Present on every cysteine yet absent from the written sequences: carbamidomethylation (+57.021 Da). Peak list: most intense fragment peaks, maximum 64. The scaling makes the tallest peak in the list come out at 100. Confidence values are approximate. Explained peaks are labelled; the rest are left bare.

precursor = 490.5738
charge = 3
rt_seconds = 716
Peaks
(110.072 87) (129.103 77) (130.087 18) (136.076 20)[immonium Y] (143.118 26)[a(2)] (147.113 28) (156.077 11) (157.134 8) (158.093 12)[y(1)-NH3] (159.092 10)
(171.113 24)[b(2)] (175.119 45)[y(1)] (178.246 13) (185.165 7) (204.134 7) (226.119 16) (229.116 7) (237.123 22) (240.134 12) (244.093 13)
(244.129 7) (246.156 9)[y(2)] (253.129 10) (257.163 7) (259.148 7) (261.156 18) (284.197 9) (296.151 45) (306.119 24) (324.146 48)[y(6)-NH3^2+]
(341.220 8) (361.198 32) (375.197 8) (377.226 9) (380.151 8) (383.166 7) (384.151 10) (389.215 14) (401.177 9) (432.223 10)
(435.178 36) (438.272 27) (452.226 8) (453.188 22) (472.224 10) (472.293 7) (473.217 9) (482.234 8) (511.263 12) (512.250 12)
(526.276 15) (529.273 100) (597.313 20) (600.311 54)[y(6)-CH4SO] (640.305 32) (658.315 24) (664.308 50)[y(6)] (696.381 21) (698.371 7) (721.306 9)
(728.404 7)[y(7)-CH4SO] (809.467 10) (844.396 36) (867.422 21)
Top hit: VATYDQKPSM(+15.99)SAR
Certainty: 0.90
Mods: oxidation on M10
Elemental formula: C61H100N18O22S
Monoisotopic mass: 1468.6980 Da
Mass error: +1.0 ppm
Explained intensity: 22%
Bond coverage: 4 of 12
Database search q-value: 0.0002
Neutral mass: 1468.700 Da
Order not fixed by the main ion series: V1-A2, T3-K7, P8-S11
Likely co-fragmented peptide: HWEPGGGNK, charge 2, m/z 491.23; its peaks: y(1) at 147.11 | y(2) at 261.16 | y(4) at 375.20 | y(5) at 432.22 | b(3) at 453.19 | y(6) at 529.27 | y(7) at 658.32 | b(7) at 721.31 | y(8) at 844.40

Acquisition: The origin of the sample is Moorella thermoacetica ATCC 39073. The peptides result from digestion with trypsin. Fragment spectra were generated by HCD and measured on Orbitrap Fusion Lumos.